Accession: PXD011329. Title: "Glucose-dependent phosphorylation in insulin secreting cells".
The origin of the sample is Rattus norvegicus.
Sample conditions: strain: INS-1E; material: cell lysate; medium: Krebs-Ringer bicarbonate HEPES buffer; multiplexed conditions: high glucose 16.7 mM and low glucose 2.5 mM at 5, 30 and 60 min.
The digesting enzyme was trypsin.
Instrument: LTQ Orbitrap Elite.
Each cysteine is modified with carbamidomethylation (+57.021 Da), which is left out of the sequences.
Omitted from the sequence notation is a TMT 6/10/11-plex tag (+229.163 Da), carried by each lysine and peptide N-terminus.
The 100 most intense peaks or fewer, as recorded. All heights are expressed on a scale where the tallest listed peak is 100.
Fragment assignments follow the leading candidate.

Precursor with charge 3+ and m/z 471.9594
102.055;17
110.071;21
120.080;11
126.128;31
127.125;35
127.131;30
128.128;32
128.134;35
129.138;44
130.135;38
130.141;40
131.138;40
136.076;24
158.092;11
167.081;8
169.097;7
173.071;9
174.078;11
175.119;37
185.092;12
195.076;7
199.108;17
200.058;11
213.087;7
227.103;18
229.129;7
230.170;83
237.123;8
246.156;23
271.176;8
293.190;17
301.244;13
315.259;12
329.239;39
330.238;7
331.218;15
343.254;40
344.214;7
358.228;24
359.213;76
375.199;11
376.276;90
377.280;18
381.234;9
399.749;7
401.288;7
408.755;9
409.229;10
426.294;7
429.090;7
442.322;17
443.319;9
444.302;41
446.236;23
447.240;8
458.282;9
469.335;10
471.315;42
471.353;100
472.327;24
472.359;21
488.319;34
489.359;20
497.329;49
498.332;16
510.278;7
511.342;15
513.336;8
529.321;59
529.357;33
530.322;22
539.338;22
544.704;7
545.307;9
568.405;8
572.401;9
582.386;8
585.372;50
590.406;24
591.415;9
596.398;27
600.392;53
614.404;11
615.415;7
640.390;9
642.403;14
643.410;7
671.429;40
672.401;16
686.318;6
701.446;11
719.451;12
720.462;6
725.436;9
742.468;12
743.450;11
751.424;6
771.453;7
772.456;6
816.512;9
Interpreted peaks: y1 at 175.119, y3 at 401.288, y4 at 488.319, y5 at 585.372, y5++ at 293.190, y6 at 672.401, b1 at 343.254, b2 at 442.322, b3 at 529.357, b4 at 600.392, b5 at 671.429, b6 at 742.468, y1-NH3 at 158.092, y2-NH3 at 271.176, y7-H2O at 725.436, b3-H2O at 511.342, b4-H2O at 582.386, a1 at 315.259, a4 at 572.401, cleaved tag at 230.170, reporter at 126.128, reporter at 127.125, reporter at 127.131, reporter at 128.128, reporter at 128.134, reporter at 129.138, reporter at 130.135, reporter at 130.141, reporter at 131.138
Top candidate: LVSAAASPSLIR
Estimated confidence: 0.99
Modified residues: only the fixed ones
Molecular formula: C60[13C]4H113N16[15N]O18
Calculated monoisotopic mass: 1412.8554 Da
Error: +0.7 ppm
Explained intensity: 40%
Backbone bonds with an ion: 10 of 11
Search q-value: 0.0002
From protein: Solute carrier family 25 member 3 (Tmpo, A0A8I6AFR4)
Residues: 302-313
Taxon: Rattus norvegicus
Stretches of unproven order: none